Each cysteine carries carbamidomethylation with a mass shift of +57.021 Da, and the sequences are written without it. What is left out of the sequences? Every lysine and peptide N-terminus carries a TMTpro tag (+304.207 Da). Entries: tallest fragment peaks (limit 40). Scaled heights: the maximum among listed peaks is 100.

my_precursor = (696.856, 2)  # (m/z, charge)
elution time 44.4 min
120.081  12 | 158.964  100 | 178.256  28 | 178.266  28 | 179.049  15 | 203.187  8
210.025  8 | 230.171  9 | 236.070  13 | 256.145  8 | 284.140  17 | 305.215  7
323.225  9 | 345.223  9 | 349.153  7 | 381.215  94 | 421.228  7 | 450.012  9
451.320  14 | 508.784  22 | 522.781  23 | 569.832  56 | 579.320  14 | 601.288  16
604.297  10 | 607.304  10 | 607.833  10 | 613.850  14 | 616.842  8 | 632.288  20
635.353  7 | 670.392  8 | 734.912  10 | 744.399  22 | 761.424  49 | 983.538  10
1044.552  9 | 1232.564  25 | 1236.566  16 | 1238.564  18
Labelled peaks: {"y1+ +C": 179.05, "y2+ +G": 236.07, "y3+ +L": 349.15, "y5+ +PW": 632.29, "b4+": 761.42, "b4++": 381.22, "b6+ +PW": 1044.55, "b6++": 522.78, "b7++ +L": 579.32, "b8++ +G": 607.83, "b4-NH3+": 744.40, "b5-NH3++": 421.23, "intact tag": 305.22}
Candidate: NRADPWLGC - 0.95
Modifications: only the fixed ones | Formula: C54[13C]7H94N16[15N]2O17S | Monoisotopic mass: 1391.6941 Da | Cleavages seen: 4 of 8 | Measured neutral mass: 1391.697 Da | Order not shown by the fragments: N1-D4, P5-W6

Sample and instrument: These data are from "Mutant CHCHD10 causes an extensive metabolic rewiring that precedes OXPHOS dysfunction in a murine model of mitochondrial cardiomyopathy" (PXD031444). This one is from Mus musculus. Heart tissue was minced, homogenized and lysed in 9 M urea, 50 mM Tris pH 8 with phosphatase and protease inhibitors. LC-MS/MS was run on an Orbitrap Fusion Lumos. Sample details: material: heart. The protein sample was treated with trypsin for digestion. MS instrument: Orbitrap Fusion Lumos | fragmentation: HCD.